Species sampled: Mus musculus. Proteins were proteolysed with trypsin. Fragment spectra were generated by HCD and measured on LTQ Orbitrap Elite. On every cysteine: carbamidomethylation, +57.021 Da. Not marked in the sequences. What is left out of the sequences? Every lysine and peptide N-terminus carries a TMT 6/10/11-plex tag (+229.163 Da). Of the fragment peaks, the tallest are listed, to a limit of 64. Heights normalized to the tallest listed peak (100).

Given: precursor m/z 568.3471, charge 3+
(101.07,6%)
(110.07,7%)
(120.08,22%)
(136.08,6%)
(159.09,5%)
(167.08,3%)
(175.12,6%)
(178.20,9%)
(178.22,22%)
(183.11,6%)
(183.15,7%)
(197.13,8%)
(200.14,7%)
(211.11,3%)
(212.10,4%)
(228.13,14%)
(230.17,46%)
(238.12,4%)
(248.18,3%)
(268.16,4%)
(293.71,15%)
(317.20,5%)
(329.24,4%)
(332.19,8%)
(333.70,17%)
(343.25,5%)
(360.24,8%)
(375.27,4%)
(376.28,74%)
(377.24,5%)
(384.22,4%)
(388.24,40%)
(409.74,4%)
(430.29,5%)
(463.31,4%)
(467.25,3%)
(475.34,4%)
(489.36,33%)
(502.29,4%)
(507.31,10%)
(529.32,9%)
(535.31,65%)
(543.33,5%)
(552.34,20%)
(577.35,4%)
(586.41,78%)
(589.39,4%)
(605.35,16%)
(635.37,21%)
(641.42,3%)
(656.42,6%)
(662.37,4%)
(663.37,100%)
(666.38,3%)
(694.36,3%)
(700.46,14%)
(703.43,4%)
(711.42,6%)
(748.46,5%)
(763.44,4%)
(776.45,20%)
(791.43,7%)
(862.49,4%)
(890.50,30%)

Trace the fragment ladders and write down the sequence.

For precursor m/z 568.3471 and charge 3+: neutral mass 1702.019 Da.

y series from the C-terminal end, starting value H2O + H+ (19.018):
y1 376.28: +357.26 = K(+229.16)
y2 489.36: +113.08 = L/I
y3 586.41: +97.05 = P
y4 700.46: +114.05 = N
The last y ion falls 1002.57 short of MH+, which corresponds to an unresolved gap

With a proton (1.007) as the starting point, the b ladder from the N-terminus reads:
b1 317.20: +316.19 = S with the terminal +229.16
b2 388.24: +71.04 = A
b3 535.31: +147.07 = F
b4 663.37: +128.06 = Q
b5 776.45: +113.08 = L/I
b6 890.50: +114.05 = N

The complement of y 700.46 lies 113.07 from b 890.50: L/I

Answer: the peptide is SAFQINLNPLK, with calculated mass 1702.018 Da. The steps do not tell L from I, so the letters chosen there are not shown by the ladders.

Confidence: very strong
Matched peaks: 101.07 = Q immonium, 120.08 = F immonium, 200.14 = internal IN-CO, 212.10 = internal NP, 228.13 = internal IN, 230.17 = whole tag, 293.71 = y3++, 317.20 = b1+, 360.24 = a2+, 376.28 = y1+, 388.24 = b2+, 489.36 = y2+, 507.31 = a3+, 535.31 = b3+, 586.41 = y3+, 635.37 = a4+, 663.37 = b4+, 700.46 = y4+, 748.46 = a5+, 776.45 = b5+, 890.50 = b6+